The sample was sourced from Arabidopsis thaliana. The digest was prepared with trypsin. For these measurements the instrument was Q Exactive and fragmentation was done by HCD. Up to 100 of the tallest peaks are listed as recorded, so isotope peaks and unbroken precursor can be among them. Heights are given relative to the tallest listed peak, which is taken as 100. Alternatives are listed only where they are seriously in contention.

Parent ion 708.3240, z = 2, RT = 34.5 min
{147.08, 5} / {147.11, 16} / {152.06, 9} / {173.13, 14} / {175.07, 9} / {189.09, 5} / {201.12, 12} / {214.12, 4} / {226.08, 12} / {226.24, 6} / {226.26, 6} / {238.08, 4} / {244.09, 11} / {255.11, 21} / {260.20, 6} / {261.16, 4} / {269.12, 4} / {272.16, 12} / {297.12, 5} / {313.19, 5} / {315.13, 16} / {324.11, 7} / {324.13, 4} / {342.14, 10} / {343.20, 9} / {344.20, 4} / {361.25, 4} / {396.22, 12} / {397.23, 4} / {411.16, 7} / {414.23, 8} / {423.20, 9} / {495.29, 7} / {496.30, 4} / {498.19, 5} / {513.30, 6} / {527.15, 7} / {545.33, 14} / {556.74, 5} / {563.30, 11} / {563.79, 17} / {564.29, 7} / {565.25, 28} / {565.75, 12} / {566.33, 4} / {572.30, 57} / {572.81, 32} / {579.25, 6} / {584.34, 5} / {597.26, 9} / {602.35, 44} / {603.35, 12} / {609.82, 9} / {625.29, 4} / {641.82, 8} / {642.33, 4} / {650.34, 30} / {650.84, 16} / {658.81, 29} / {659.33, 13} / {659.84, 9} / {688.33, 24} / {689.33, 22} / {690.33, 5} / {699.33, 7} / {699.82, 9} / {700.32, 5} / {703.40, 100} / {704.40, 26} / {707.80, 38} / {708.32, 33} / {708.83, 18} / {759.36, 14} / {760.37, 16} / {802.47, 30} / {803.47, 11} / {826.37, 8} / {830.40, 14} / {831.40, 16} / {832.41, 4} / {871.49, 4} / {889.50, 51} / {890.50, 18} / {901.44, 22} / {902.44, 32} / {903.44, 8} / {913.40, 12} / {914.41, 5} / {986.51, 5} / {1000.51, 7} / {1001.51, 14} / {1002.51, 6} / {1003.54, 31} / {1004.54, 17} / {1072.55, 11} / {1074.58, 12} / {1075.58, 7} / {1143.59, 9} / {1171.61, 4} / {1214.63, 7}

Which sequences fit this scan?
SSS(ph)ANSVTGPSTIK (99%)

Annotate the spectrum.
- 147.11: y1
- 260.20: y2
- 361.25: y3
- 545.33: y5
- 602.35: y6
- 703.40: y7
- 802.47: y8
- 889.50: y9
- 1003.54: y10
- 1074.58: y11
- 175.07: b2
- 527.15: b5
- 584.34: y6-H2O
- 343.20: y7-H2O++
- 871.49: y9-H2O
- 986.51: y10-NH3
- 572.30: y12-H3PO4++
- 244.09: b3-H3PO4
- 315.13: b4-H3PO4
- 147.08: a2
- 699.82: precursor-NH3++
- 708.32: precursor++
- 189.09: internal-ST
- 572.81: y12-H3PO4++ isotope
- 603.35: y6 isotope
- 700.32: precursor-NH3++ isotope
- 704.40: y7 isotope
- 708.83: precursor++ isotope
- 803.47: y8 isotope
- 890.50: y9 isotope
- 1004.54: y10 isotope
- 1075.58: y11 isotope
Likely also present: TVAAAVAAAPENSNK/2 at m/z 707.37, with b2 201.12, y2 261.16, b3 272.16, b5 414.23, b6 513.30, y6 688.33, y7 759.36, y8 830.40, y9 901.44, y10 1000.51